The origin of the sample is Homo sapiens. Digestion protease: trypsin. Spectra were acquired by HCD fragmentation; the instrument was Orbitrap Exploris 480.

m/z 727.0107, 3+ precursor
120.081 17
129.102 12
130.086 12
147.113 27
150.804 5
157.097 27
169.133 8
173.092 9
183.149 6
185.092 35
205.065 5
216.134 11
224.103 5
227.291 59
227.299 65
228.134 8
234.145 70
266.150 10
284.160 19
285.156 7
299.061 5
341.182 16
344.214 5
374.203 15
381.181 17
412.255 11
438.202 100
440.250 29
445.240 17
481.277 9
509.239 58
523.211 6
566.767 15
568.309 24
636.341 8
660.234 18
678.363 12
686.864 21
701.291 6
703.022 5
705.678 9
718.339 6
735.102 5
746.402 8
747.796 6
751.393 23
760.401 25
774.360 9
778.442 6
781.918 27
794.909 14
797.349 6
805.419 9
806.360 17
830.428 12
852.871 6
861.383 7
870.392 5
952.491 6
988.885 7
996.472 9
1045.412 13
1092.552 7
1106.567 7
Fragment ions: 438.202 y4, 234.145 y2, 509.239 y5, 185.092 b2, 440.250 b5, 157.097 a2, 147.113 y1, 760.401 b14++, 568.309 b6, 751.393 b14-H2O++, 686.864 b13++, 284.160 b3, 660.234 y6, 381.181 y3, 806.360 y14++, 120.081 F immonium, 445.240 y5-CH4SO, 341.182 b4, 374.203 y4-CH4SO, 1045.412 y9, 130.086 y1-NH3, 129.102 y1-H2O, 412.255 a5, 216.134 y2-H2O, 266.150 b3-H2O, 774.360 y14-CH4SO++, 481.277 int. PVGVQ, 705.678 precursor-CH4SO+++, 228.134 int. VQ, 636.341 b12++, 861.383 y15-H2O++, 285.156 int. GVQ, 778.442 b8, 701.291 y12++, 797.349 y14-H2O++, 523.211 y9++, 870.392 y15++, 205.065 int. GM[+15.9949]
Peptide call: SPVGVQPILNEHTFC[+47.9847]AGM[+15.9949]SK
Est. probability: 90%
Competing matches: none close
Elemental formula: C92H147N25O32S2
Cleavages seen: 15 of 19
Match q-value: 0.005
Measured neutral mass: 2178.010 Da
Order not shown by the fragments: S1-P2, P7-I8, L9-E11